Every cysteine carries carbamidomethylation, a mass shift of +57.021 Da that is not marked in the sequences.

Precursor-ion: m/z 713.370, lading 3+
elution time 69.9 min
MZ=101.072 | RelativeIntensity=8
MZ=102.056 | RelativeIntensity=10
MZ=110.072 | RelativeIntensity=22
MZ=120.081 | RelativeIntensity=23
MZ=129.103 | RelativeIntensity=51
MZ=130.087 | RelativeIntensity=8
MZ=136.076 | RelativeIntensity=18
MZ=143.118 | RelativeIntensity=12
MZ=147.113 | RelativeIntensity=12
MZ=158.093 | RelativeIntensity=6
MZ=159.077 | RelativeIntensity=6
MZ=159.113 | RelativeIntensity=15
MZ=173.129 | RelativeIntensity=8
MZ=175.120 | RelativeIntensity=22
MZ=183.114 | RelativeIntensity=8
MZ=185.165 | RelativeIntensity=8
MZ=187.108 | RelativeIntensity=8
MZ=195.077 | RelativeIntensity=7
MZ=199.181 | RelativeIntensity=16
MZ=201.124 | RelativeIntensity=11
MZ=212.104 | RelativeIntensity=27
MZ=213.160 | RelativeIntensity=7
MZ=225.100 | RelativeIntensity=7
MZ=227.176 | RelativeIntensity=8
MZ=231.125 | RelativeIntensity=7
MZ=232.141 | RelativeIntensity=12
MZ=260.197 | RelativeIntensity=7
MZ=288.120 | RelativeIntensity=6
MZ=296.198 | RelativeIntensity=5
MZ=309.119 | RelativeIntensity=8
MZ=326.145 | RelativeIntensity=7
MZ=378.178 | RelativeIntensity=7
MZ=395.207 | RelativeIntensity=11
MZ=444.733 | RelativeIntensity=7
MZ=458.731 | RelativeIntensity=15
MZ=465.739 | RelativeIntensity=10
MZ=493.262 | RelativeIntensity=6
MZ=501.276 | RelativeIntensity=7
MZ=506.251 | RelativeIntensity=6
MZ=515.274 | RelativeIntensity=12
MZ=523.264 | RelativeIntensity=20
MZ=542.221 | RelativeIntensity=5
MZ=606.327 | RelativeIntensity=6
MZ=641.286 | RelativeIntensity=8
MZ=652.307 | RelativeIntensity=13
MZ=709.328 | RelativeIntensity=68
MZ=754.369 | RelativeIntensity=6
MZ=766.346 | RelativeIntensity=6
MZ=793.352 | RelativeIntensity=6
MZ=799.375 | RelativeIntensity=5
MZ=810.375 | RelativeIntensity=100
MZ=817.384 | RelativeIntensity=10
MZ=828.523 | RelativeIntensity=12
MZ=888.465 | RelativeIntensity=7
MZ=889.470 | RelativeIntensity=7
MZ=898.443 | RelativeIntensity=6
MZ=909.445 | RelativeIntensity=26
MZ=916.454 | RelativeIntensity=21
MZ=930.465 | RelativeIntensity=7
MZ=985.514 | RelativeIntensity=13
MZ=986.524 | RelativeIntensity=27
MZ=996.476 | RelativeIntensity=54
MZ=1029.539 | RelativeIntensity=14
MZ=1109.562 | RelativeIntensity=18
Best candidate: FKHSSTEVLLSVTGEQYGR 98%
Mods: none
Monoisotopic mass: 2137.0804 Da
Intensity explained: 71%
Backbone bonds with an ion: 12 of 18
Protein: Stromal cell-derived factor 2 (SDF2, Q99470)
Position in protein: 150-168
Order taken from the database: F1-E7
Fragment annotation:
- imm. Q, 101.072
- imm. E, 102.056
- imm. H, 110.072
- imm. F, 120.081
- imm. Y, 136.076
- y1-NH3, 158.093
- internal TG, 159.077
- internal SV-CO, 159.113
- internal LS-CO, 173.129
- y1, 175.120
- internal LS-H2O, 183.114
- internal VL-CO, 185.165
- internal SV, 187.108
- internal LL-CO, 199.181
- internal LS, 201.124
- internal VL, 213.160
- internal HS, 225.100
- internal LL, 227.176
- y2, 232.141
- internal TGE, 288.120
- y3-NH3, 378.178
- y3, 395.207
- b8++, 458.731
- b9++, 515.274
- y4, 523.264
- b11-H2O++, 606.327
- y5, 652.307
- y6, 709.328
- y7-NH3, 793.352
- b7-H2O, 799.375
- y7, 810.375
- b7, 817.384
- a8, 888.465
- a8 isotope, 889.470
- b8-H2O, 898.443
- y8, 909.445
- b8, 916.454
- y9, 996.476
- b9, 1029.539
- y10, 1109.562

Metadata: The analysed material came from Homo sapiens. Proteins were digested with trypsin. Fragmentation | HCD.